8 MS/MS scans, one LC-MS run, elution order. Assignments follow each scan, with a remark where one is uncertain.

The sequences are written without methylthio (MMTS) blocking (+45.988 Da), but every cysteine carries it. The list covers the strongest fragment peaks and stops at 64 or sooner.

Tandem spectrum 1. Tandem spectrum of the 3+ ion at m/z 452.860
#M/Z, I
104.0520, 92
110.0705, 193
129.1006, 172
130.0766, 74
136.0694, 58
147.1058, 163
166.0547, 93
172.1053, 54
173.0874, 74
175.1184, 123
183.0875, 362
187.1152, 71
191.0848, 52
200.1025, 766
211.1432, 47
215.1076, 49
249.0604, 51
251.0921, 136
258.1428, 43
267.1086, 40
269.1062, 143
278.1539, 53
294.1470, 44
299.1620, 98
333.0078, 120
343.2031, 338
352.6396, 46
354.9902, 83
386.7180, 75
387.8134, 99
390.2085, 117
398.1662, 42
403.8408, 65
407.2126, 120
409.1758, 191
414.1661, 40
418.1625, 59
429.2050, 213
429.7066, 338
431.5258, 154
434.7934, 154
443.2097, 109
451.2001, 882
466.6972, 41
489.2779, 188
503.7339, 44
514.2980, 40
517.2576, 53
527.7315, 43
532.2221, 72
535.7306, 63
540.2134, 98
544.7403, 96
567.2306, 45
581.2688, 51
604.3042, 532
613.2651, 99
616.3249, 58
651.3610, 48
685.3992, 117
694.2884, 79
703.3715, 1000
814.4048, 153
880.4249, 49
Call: unassigned
Neutral mass: 1355.558 Da

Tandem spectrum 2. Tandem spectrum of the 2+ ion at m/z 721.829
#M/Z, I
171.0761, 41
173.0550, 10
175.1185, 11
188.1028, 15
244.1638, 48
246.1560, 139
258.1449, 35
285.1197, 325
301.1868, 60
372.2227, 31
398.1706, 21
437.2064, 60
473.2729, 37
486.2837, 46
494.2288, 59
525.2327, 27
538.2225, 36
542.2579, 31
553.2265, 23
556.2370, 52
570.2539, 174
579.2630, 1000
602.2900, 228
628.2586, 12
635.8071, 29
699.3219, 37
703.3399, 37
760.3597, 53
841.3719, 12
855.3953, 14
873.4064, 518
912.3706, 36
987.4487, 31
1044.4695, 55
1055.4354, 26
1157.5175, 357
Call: DGIP(ox)GNP(ox)GTP(ox)GADAR, leaning
Neutral mass: 1441.643 Da
Annotated peaks:
  175.1185 y1
  246.1560 y2
  602.2900 y6
  703.3399 y7
  760.3597 y8
  873.4064 y9
  437.2064 y9(2+)
  987.4487 y10
  494.2288 y10(2+)
  1044.4695 y11
  1157.5175 y12
  579.2630 y12(2+)
  635.8071 y13(2+)
  173.0550 b2
  570.2539 b6
  841.3719 b9
  855.3953 y9-H2O
  553.2265 b6-NH3
  258.1449 a3
  542.2579 a6
  171.0761 internal-P(ox)G
  285.1197 internal-P(ox)GN
  398.1706 internal-P(ox)GNP(ox)
  556.2370 internal-P(ox)GNP(ox)GT

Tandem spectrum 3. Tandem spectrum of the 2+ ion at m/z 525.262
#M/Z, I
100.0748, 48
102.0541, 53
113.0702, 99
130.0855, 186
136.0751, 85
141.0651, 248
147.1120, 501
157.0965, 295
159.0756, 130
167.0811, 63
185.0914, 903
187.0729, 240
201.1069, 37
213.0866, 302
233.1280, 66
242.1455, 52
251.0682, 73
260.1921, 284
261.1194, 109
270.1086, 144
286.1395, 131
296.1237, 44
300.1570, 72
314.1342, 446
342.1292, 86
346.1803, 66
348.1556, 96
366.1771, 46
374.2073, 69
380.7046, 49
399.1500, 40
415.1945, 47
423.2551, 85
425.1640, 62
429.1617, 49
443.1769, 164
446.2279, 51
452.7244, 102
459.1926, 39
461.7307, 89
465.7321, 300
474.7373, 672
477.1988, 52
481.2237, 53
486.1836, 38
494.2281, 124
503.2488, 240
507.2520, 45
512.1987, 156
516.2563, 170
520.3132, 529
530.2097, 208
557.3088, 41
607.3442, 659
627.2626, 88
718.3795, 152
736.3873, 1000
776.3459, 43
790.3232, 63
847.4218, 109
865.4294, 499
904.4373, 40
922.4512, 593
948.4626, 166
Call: (+26)-TGEESPYIK, fairly confident
Bonds covered: 8 of 8 | Neutral mass: 1048.509 Da
Annotated peaks:
  147.1120 y1
  423.2551 y3
  520.3132 y4
  607.3442 y5
  736.3873 y6
  865.4294 y7
  922.4512 y8
  461.7307 y8(2+)
  185.0914 b2
  314.1342 b3
  443.1769 b4
  530.2097 b5
  627.2626 b6
  790.3232 b7
  130.0855 y1-NH3
  718.3795 y6-H2O
  847.4218 y7-H2O
  904.4373 y8-H2O
  452.7244 y8-H2O(2+)
  167.0811 b2-H2O
  296.1237 b3-H2O
  425.1640 b4-H2O
  512.1987 b5-H2O
  100.0748 a1
  157.0965 a2
  286.1395 a3
  516.2563 p-H2O(2+)
  159.0756 internal-GE-CO
  187.0729 internal-GE
  348.1556 internal-SPY
  374.2073 internal-PYI
  477.1988 internal-ESPY
  102.0541 imm(E)
  136.0751 imm(Y)

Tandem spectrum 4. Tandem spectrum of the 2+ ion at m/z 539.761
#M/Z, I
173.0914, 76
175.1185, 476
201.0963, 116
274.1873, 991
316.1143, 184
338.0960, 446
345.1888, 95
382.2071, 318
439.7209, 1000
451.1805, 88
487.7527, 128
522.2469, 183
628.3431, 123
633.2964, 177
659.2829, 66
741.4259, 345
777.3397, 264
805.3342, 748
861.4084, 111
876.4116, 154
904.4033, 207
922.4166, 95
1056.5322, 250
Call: AEDIPQEVR and a sodium ion in place of a proton (+21.982 Da), position not fixed by the fragments, fairly confident
Neutral mass: 1077.507 Da
Annotated peaks:
  175.1185 y1
  274.1873 y2
  628.3431 y5
  741.4259 y6
  338.0960 b3
  451.1805 b4
  805.3342 b7
  904.4033 b8
  777.3397 a7
  876.4116 a8

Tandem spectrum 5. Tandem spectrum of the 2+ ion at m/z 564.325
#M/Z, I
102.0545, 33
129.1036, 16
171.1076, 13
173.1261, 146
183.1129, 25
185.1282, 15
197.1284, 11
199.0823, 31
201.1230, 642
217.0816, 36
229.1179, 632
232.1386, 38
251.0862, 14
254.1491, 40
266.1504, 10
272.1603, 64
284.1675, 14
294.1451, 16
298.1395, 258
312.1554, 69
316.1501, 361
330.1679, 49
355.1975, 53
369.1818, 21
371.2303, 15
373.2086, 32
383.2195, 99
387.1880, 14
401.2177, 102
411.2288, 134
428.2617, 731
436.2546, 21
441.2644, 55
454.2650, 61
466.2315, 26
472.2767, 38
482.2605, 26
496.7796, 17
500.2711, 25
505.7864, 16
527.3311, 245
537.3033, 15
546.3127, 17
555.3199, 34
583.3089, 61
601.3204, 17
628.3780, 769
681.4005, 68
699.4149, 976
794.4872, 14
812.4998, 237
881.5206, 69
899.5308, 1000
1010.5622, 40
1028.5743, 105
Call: VESLATVPVGR, confident
Formula: C49H86N14O16 | Bonds covered: 8 of 10 | Neutral mass: 1126.635 Da
Annotated peaks:
  232.1386 y2
  428.2617 y4
  527.3311 y5
  628.3780 y6
  699.4149 y7
  812.4998 y8
  899.5308 y9
  1028.5743 y10
  229.1179 b2
  316.1501 b3
  500.2711 b5
  601.3204 b6
  681.4005 y7-H2O
  794.4872 y8-H2O
  881.5206 y9-H2O
  441.2644 y9-H2O(2+)
  1010.5622 y10-H2O
  505.7864 y10-H2O(2+)
  298.1395 b3-H2O
  482.2605 b5-H2O
  583.3089 b6-H2O
  201.1230 a2
  472.2767 a5
  555.3199 p-H2O(2+)
  185.1282 internal-LA
  197.1284 internal-VP
  217.0816 internal-ES
  254.1491 internal-PVG
  272.1603 internal-SLA
  312.1554 internal-ESL-H2O
  330.1679 internal-ESL
  373.2086 internal-SLAT
  102.0545 imm(E)

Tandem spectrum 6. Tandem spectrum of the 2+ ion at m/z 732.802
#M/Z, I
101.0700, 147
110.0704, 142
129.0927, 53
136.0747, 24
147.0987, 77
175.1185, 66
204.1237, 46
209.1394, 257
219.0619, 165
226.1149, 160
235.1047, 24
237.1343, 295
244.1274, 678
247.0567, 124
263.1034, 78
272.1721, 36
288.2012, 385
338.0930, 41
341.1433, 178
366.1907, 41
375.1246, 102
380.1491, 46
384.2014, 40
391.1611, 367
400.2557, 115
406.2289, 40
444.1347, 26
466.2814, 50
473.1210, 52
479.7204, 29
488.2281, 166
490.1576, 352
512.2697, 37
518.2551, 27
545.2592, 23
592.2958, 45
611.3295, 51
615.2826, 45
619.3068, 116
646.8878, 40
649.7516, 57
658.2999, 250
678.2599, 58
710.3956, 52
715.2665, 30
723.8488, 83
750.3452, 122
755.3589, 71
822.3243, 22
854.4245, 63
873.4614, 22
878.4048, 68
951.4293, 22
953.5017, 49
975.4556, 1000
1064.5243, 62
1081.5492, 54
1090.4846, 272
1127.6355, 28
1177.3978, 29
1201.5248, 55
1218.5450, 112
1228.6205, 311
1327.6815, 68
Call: CPQN(deam)PQMTDDLR, tentative or CPQN(deam)PQMTDDIR, tentative
The sequence fits with Ile and with Leu.
Neutral mass: 1463.589 Da
Annotated peaks (top candidate):
  175.1185 y1
  288.2012 y2
  518.2551 y4
  619.3068 y5
  750.3452 y6
  878.4048 y7
  975.4556 y8
  488.2281 y8(2+)
  1090.4846 y9
  1218.5450 y10
  658.2999 y11(2+)
  247.0567 b2
  1177.3978 b10
  479.7204 y8-NH3(2+)
  1201.5248 y10-NH3
  473.1210 b4-NH3
  219.0619 a2
  341.1433 internal-PQN(deam)
  101.0700 imm(Q)

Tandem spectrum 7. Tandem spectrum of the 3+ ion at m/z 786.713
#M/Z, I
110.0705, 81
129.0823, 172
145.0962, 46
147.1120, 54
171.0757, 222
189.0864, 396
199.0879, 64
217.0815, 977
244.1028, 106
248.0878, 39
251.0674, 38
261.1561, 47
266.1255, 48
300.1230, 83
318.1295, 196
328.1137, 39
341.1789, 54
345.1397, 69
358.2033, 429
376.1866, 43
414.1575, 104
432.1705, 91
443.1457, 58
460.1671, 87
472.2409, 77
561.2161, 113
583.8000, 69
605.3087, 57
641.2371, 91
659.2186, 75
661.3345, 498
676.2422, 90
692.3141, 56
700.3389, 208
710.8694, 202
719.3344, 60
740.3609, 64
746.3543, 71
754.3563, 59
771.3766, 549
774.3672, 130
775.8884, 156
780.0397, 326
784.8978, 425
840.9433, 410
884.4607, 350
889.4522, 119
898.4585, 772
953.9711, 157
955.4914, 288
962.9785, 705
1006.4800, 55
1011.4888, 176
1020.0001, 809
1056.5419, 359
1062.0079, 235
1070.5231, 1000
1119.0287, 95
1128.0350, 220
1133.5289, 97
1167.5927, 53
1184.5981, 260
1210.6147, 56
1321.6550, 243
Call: TDTNEDIFVHQTAIANNNPNK picked at isotope +2, confident
Formula: C99H154N30O37 | Bonds covered: 17 of 20 | Neutral mass: 2357.117 Da (M+2 peak)
Annotated peaks:
  147.1120 y1
  261.1561 y2
  358.2033 y3
  700.3389 y6
  771.3766 y7
  884.4607 y8
  955.4914 y9
  1056.5419 y10
  1184.5981 y11
  1321.6550 y12
  661.3345 y12(2+)
  710.8694 y13(2+)
  840.9433 y15(2+)
  898.4585 y16(2+)
  962.9785 y17(2+)
  1020.0001 y18(2+)
  1070.5231 y19(2+)
  1128.0350 y20(2+)
  217.0815 b2
  318.1295 b3
  432.1705 b4
  561.2161 b5
  676.2422 b6
  341.1789 y3-NH3
  754.3563 y7-NH3
  583.8000 y11-H2O(2+)
  775.8884 y14-NH3(2+)
  889.4522 y16-H2O(2+)
  953.9711 y17-H2O(2+)
  1011.4888 y18-NH3(2+)
  1062.0079 y19-NH3(2+)
  1119.0287 y20-H2O(2+)
  300.1230 b3-H2O
  414.1575 b4-H2O
  659.2186 b6-NH3
  692.3141 b12-H2O(2+)
  189.0864 a2
  780.0397 p-H2O(3+)
  266.1255 internal-HQ
  345.1397 internal-TNE
  376.1866 internal-DIF
  460.1671 internal-DTNE
  110.0705 imm(H)

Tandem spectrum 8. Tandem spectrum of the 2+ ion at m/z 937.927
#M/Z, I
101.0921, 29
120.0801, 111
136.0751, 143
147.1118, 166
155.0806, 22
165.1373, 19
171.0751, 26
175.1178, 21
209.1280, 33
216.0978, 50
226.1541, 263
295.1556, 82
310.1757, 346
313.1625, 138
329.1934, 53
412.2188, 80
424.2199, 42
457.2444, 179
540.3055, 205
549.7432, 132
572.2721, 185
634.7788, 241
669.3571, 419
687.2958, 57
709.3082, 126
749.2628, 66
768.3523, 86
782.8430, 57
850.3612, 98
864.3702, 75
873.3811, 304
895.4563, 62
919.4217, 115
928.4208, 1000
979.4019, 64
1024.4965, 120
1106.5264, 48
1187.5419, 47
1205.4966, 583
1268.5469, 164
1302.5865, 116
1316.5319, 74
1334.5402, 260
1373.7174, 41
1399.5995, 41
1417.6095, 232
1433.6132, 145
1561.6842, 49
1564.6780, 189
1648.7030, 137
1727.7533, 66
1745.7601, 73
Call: KPSQVEPEEYDDFYK picked at isotope +1, confident
Formula: C85H120N18O30 | Bonds covered: 13 of 14 | Neutral mass: 1873.839 Da (M+1 peak)
Annotated peaks:
  147.1118 y1
  310.1757 y2
  457.2444 y3
  572.2721 y4
  687.2958 y5
  850.3612 y6
  979.4019 y7
  1205.4966 y9
  1334.5402 y10
  1433.6132 y11
  1561.6842 y12
  1648.7030 y13
  1745.7601 y14
  873.3811 y14(2+)
  226.1541 b2
  669.3571 b6
  895.4563 b8
  1024.4965 b9
  1187.5419 b10
  1302.5865 b11
  1417.6095 b12
  709.3082 b12(2+)
  1564.6780 b13
  782.8430 b13(2+)
  1727.7533 b14
  864.3702 b14(2+)
  1316.5319 y10-H2O
  209.1280 b2-NH3
  424.2199 b4-NH3
  1399.5995 b12-H2O
  928.4208 p-H2O(2+)
  216.0978 internal-SQ
  412.2188 internal-PSQV
  749.2628 internal-PEEYDD
  120.0801 imm(F)
  136.0751 imm(Y)

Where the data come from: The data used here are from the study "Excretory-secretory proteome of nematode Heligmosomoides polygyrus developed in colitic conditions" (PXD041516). Derived from Heligmosomoides polygyrus bakeri. Conditions of this sample: material: excretory-secretory products; time: L4 stage (6 days post infection). Proteins were subjected to digestion with trypsin. Instrument of acquisition: LTQ Orbitrap Elite.